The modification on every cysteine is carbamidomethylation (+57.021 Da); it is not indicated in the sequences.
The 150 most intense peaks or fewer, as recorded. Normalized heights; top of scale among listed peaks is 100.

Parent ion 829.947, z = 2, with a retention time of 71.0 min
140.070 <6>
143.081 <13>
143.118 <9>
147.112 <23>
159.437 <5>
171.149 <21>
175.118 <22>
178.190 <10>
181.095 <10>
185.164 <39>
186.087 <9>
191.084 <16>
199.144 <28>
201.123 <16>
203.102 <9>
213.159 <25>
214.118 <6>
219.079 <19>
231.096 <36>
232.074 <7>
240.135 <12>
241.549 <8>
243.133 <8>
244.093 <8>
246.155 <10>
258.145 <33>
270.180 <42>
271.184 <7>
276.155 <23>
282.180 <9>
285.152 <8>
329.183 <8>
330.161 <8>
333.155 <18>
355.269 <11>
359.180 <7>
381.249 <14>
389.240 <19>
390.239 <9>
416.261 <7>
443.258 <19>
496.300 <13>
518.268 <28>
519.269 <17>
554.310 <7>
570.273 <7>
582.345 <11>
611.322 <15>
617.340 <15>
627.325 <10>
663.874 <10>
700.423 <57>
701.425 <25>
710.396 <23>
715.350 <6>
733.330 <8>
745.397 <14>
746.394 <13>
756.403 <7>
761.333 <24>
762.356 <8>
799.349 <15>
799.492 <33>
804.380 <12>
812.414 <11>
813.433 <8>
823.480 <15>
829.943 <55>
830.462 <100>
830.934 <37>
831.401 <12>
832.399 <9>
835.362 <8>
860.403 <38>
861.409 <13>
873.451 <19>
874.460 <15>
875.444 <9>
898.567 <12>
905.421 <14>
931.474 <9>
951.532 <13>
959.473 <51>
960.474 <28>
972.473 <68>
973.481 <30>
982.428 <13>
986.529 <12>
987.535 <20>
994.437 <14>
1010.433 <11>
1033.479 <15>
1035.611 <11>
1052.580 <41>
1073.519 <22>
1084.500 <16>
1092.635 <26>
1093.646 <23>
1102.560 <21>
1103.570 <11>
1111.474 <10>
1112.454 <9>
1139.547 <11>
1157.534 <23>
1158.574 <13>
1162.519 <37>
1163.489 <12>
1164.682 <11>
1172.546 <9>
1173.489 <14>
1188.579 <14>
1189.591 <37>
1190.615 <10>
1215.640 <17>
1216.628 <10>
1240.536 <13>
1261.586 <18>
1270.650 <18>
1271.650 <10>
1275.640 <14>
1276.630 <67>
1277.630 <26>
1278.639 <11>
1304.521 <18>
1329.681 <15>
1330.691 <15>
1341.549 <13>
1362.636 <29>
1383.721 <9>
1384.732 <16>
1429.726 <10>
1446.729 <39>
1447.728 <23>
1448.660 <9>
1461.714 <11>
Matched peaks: y1 +K at 147.112, y2 +E at 276.155, y3 +L at 389.240, y6 +PTI at 700.423, y7 +V at 799.492, y8 +V at 898.567, y9 +H at 1035.611, y10 +G at 1092.635, y11 2+ +A at 582.345, y12 2+ +Y at 663.874, y14 2+ +GQ at 756.403, b3 +FGQ at 333.155, b7 at 761.333, b8 +V at 860.403, b9 +V at 959.473, b12 +PTI at 1270.650, b13 +L at 1383.721, y2-H2O at 258.145, b11-H2O at 1139.547, b12-NH3 2+ at 627.325, a9 at 931.474, precursor 2+ at 829.943, y3 M+1 at 390.239, y6 M+1 at 701.425, b8 M+1 at 861.409, b9 M+1 at 960.474, y10 M+1 at 1093.646, b12 M+1 at 1271.650
Matches:
1. FGQYAGHVVPTILEK, confident, 99%
Mods: none; Molecular formula: C78H119N19O21; Protein: Cytoskeleton-associated protein 5 (CKAP5, Q14008); Measured neutral mass: 1657.879 Da
Further peaks fit a co-eluting peptide: VIGLSSDLQQVGGASAR, 2+, precursor 829.45. Ions: y1 at 175.118, b2 at 213.159, y2 at 246.155, b3 at 270.180, y6 at 518.268, y8 at 745.397, y9 at 873.451, y10 at 986.529

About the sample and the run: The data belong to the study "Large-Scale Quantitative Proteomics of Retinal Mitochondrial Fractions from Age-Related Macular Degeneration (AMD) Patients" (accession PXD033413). Taxonomy: Homo sapiens. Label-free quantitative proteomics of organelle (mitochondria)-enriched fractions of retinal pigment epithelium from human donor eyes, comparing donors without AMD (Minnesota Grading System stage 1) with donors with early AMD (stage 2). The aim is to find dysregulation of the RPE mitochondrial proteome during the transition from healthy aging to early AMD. Sample conditions: material: retinal pigment epithelium, organelle-enriched fraction; clinical group: no AMD (Minnesota Grading System stage 1). The enzyme used for digestion was trypsin. Acquired on Orbitrap Fusion Lumos.